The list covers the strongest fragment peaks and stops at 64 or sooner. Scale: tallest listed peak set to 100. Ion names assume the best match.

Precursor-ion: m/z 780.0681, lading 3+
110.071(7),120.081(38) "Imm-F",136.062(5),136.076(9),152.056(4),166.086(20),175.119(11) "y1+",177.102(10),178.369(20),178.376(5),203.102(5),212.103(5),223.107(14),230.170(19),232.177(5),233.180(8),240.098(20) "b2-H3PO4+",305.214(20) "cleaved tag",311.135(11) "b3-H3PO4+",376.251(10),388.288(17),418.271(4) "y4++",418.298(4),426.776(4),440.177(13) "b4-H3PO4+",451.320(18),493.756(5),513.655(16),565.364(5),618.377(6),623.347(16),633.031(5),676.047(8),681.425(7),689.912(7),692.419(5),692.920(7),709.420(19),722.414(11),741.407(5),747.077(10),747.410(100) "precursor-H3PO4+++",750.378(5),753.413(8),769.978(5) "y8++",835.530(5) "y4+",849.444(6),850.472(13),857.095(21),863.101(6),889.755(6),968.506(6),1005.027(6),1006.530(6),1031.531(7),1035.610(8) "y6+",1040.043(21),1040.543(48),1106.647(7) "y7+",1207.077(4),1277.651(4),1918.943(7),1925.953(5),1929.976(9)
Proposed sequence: (+42.01)-S(+79.97)QAEFDK(+304.21)AAEEVK(+304.21)R (prob. 99%)
Mods: acetylation on the N-terminus, phosphorylation on S1, a TMTpro tag on K7 and a TMTpro tag on K13
Share of listed intensity explained: 32%
Bonds covered: 5 of 13
Protein: Acyl-CoA-binding protein (Dbi, P31786)
Location: 2-15
Order taken from the database: S1-D6, A9-E10, E11-K13

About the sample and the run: Sampled organism(s): Mus musculus. Sample conditions: material: pancreas tissue; extract: phosphopeptide enrichment (Fe-NTA). Peptides were produced with trypsin as the protease. Measured on Orbitrap Fusion Lumos (HCD).